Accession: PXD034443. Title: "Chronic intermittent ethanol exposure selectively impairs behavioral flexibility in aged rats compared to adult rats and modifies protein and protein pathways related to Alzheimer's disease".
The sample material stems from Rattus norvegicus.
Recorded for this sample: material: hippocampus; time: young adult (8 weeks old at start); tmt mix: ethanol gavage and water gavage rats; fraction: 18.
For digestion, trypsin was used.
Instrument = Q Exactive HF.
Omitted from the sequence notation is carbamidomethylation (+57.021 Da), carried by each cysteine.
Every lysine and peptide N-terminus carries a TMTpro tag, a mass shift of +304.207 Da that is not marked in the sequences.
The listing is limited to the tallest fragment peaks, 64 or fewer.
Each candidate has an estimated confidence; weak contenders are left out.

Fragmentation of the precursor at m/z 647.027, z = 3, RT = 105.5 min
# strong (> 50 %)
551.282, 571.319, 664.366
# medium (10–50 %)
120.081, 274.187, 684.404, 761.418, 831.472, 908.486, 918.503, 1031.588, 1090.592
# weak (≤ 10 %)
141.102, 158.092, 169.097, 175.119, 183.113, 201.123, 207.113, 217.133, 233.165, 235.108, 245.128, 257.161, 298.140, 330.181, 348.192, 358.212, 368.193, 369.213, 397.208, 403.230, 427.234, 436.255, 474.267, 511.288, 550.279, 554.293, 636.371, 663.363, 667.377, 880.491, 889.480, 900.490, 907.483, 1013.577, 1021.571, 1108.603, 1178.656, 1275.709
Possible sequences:
  MDIPFLSFLPAEVR (confident)
Monoisotopic mass: 1938.0609 Da | Species: Rattus norvegicus | Precursor neutral mass: 1938.059 Da | Stretches of unproven order: none
Peak labels: immonium F 120.08, internal PA-CO 141.10, y1-NH3 158.09, internal PA 169.10, y1 175.12, internal LS-H2O 183.11, internal LS 201.12, internal SF-CO 207.11, internal PF-CO 217.13, internal SF 235.11, internal PF 245.13, y2-NH3 257.16, y2 274.19, internal PAE 298.14, internal FLS-H2O 330.18, internal FLS 348.19, internal IPF 358.21, internal PAEV 397.21, y3 403.23, b1 436.26, y4 474.27, b2 551.28, y5-NH3 554.29, y5 571.32, a3 636.37, b3 664.37, y6-NH3 667.38, y6 684.40, b4 761.42, y7 831.47, a5 880.49, y8-H2O 900.49, b5 908.49, y8 918.50, y9-H2O 1013.58, b6 1021.57, y9 1031.59, b7-H2O 1090.59, b7 1108.60, y10 1178.66, y11 1275.71